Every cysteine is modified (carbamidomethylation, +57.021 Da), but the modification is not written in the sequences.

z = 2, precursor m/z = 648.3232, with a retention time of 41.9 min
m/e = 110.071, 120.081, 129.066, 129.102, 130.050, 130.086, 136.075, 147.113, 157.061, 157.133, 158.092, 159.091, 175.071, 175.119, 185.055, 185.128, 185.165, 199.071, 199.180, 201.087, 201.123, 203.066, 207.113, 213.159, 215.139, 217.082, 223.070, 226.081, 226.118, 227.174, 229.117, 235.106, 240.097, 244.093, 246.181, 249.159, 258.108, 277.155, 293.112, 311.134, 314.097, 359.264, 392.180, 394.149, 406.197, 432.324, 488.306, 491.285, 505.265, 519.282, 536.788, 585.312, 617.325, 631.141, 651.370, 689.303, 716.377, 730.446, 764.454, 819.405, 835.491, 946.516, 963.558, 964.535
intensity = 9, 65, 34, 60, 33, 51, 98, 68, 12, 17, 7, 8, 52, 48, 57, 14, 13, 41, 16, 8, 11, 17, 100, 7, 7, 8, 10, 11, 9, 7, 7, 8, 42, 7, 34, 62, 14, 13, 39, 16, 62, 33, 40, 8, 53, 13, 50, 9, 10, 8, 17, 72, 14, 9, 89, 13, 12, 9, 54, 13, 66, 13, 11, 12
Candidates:
#1 DSEQ(deam)ALYELVK | confident
Molecular formula: C57H90N12O22
Explained intensity: 61%
Source protein: Mesoderm induction early response protein 2 (MIER2, Q8N344)
Protein positions: 266-276
Species: Homo sapiens
Fragment matches: y(1)-H2O at 129.102 | y(1)-NH3 at 130.086 | imm Y at 136.075 | y(1) at 147.113 | int. AL-CO at 157.133 | a(2) at 175.071 | b(2)-H2O at 185.055 | int. AL at 185.128 | int. LV-CO at 185.165 | int. SE-H2O at 199.071 | int. Q(deam)A at 201.087 | b(2) at 203.066 | int. LV at 213.159 | int. SE at 217.082 | y(2) at 246.181 | int. LY-CO at 249.159 | int. LY at 277.155 | int. YE at 293.112 | b(3)-H2O at 314.097 | y(3) at 359.264 | int. LYE at 406.197 | y(4) at 488.306 | int. YELV at 505.265 | int. LYEL at 519.282 | y(5) at 651.370 | y(6) at 764.454 | y(7) at 835.491 | y(8)-H2O at 946.516 | y(8) at 964.535

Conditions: Derived from Homo sapiens. For digestion, trypsin was used. Acquired with HCD fragmentation.